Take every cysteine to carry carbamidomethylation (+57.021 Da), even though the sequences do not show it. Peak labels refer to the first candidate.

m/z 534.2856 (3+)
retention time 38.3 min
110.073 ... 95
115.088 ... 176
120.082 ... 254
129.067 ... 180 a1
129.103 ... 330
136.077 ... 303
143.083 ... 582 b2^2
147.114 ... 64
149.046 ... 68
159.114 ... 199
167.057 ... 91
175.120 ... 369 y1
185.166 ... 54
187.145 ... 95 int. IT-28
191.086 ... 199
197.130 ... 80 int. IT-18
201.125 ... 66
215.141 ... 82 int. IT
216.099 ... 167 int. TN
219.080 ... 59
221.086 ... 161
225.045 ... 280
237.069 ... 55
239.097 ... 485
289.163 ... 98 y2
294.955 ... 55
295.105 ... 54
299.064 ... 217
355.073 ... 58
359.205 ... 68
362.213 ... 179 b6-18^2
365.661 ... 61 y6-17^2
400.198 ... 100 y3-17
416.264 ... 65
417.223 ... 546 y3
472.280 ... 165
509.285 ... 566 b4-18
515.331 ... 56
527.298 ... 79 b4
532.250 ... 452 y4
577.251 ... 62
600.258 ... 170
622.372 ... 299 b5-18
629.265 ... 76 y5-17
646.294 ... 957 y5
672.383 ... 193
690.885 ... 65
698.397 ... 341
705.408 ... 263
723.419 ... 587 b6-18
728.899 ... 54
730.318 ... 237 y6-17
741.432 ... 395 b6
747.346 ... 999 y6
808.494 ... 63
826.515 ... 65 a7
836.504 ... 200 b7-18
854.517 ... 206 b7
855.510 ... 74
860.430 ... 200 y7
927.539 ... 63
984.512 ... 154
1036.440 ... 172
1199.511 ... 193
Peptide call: [Acetyl]-NKNKITITNDQNR
Confidence: very high, 99%
Error: +1.3 ppm; Bond coverage: 9 of 12; Organism: Homo sapiens

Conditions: This one is from Homo sapiens. Fragmentation method: HCD.